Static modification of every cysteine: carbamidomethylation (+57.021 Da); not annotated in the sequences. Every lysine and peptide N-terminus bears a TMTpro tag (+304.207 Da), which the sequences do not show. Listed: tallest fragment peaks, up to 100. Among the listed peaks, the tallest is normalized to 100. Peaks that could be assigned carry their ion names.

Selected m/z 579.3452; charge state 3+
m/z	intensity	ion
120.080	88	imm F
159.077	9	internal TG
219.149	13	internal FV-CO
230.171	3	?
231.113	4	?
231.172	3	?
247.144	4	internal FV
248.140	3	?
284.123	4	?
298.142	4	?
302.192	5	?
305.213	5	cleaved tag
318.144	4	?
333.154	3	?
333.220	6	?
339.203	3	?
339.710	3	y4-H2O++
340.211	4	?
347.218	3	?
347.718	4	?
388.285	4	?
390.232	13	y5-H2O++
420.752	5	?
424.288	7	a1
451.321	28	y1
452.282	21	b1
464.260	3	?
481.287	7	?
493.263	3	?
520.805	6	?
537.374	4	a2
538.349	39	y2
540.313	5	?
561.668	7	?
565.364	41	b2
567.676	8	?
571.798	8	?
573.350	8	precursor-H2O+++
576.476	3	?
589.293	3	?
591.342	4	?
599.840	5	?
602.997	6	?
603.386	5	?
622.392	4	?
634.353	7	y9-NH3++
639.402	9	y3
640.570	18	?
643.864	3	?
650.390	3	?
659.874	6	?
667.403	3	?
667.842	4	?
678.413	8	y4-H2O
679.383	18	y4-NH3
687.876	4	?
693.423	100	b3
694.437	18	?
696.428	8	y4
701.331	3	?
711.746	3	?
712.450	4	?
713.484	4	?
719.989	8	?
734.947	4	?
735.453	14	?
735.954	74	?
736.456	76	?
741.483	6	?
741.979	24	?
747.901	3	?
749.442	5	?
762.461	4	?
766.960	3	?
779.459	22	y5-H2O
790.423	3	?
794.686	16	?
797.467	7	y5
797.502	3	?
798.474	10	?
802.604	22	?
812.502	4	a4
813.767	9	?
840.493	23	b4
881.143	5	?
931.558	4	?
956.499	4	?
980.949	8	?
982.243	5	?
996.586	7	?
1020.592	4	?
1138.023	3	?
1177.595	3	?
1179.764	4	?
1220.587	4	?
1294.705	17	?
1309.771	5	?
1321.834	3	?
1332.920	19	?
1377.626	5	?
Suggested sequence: FLQFVTGTSK, 0.99
Formula: C69[13C]14H132N14[15N]4O21; Theoretical neutral mass: 1735.0166 Da; Error: -1.6 ppm; Matched intensity: 45%; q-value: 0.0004; Protein's organism: Homo sapiens; Observed mass: 1735.014 Da; Residues the ladder does not order: none

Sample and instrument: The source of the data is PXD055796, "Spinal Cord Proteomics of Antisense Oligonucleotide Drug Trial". The sample derives from Homo sapiens. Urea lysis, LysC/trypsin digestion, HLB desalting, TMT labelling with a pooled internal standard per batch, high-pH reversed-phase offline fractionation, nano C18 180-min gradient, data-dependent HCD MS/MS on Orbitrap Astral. Recorded for this sample: run type: fraction series; material: spinal cord tissue; extract: high-pH reversed-phase peptide fraction; fraction: 55. The digestion used trypsin. The mass spectrometer used was Orbitrap Astral, with HCD as the fragmentation method.